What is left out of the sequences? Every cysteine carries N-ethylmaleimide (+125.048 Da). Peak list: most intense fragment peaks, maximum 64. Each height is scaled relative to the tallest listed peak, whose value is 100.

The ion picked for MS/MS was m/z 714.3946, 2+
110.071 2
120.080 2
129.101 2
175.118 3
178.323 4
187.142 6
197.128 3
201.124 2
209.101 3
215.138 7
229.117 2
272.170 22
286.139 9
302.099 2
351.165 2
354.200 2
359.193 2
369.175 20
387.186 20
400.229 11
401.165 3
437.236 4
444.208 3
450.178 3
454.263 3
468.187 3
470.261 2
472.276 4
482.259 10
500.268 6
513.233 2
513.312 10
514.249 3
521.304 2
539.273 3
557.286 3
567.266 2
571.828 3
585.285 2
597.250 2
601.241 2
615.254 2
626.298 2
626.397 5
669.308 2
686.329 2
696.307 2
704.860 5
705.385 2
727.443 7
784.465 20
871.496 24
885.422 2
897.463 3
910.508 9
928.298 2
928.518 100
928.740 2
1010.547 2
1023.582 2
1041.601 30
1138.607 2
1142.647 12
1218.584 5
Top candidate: GDITLGSGTILQPR
Match probability: 0.99
Modified residues: none
Formula: C61H106N18O21
Calculated mass: 1426.7780 Da
Share of listed intensity explained: 82%
Order not shown by the fragments: G1-I3
Peak labels:
m/z 175.118: y1
m/z 187.142: IT-CO internal
m/z 197.128: IT-H2O internal
m/z 201.124: DI-CO internal
m/z 215.138: IT internal
m/z 229.117: DI internal
m/z 272.170: y2
m/z 286.139: b3
m/z 359.193: a4
m/z 369.175: b4-H2O
m/z 387.186: b4
m/z 400.229: y3
m/z 472.276: a5
m/z 482.259: b5-H2O
m/z 500.268: b5
m/z 513.312: y4
m/z 521.304: y10++
m/z 557.286: b6
m/z 571.828: y11++
m/z 626.397: y5
m/z 705.385: precursor-H2O++
m/z 727.443: y6
m/z 784.465: y7
m/z 871.496: y8
m/z 897.463: b10-H2O
m/z 910.508: y9-H2O
m/z 928.518: y9
m/z 1010.547: b11-H2O
m/z 1023.582: y10-H2O
m/z 1041.601: y10
m/z 1138.607: b12-H2O
m/z 1142.647: y11

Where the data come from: The study's record names Yarrowia lipolytica and Rhodotorula toruloides. The sample: strain: IFO0880; material: cells; method: label-free data-dependent acquisition, Orbitrap Fusion Lumos. Enzymatic digestion was performed using trypsin. Fragmentation by HCD.